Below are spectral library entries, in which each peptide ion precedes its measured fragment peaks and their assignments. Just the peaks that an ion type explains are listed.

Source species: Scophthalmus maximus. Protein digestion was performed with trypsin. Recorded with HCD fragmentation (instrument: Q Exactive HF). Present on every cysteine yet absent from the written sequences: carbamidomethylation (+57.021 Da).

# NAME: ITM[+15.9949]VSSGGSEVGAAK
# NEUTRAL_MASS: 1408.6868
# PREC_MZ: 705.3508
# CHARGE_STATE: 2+
#m/z	I(rel) (%)	Annotation
129.103	7	y1-H2O
147.113	7	y1
187.144	8	a2
200.103	9	internal GAA
215.139	6	b2
218.150	7	y2
219.116	20	internal M[+15.9949]V-CO
247.111	16	internal M[+15.9949]V
249.091	16	internal TM[+15.9949]
334.142	4	internal M[+15.9949]VS
344.164	21	b3-H2O
346.209	17	y4
348.160	6	internal TM[+15.9949]V
362.174	29	b3
433.248	6	a4
445.276	5	y5
461.245	8	b4
548.272	6	b5
566.284	5	y13-CH4SO²⁺
598.288	11	y13²⁺
616.809	6	y14-CH4SO²⁺
648.810	8	y14²⁺
649.309	9	y14²⁺ isotope
661.353	5	y7
673.350	10	precursor-CH4SO²⁺
718.367	9	y8
775.392	32	y9
862.424	58	y10
931.439	6	y11-H2O
949.458	100	y11
1048.529	50	y12
1195.569	10	y13
Confidence in the match: very high, 99%

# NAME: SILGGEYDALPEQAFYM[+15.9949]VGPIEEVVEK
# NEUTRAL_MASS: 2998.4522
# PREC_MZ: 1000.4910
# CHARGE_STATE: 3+
#m/z	I(rel) (%)	Annotation
120.081	60	Imm-F
136.076	48	Imm-Y
147.113	18	y1
173.128	38	a2
201.123	41	b2
227.102	16	internal PE
258.146	13	y2-H2O
276.155	21	y2
311.104	20	internal YM[+15.9949]
314.206	11	b3
355.162	75	internal PEQ
375.225	27	y3
426.199	43	internal PEQA
458.172	17	internal FYM[+15.9949]
471.761	22	y8²⁺
474.293	18	y4
539.283	18	b6-H2O
573.266	25	internal PEQAF
603.335	15	y5
704.853	13	y12²⁺
732.379	30	y6
736.329	21	internal PEQAFY
817.373	13	b8-H2O
835.383	13	b8
888.410	55	b9-H2O
906.421	39	b9
942.515	100	y8
958.984	14	y17-CH4SO²⁺
990.987	66	y17²⁺
1019.505	84	b10
1098.603	90	y10
1181.638	14	y11-CH4SO
1245.636	68	y11
1344.698	18	y12-CH4SO
1408.706	57	y12
1444.695	30	b14
1555.778	24	y13
1591.766	16	b15
1626.820	13	y14
Confidence in the match: very high, 98%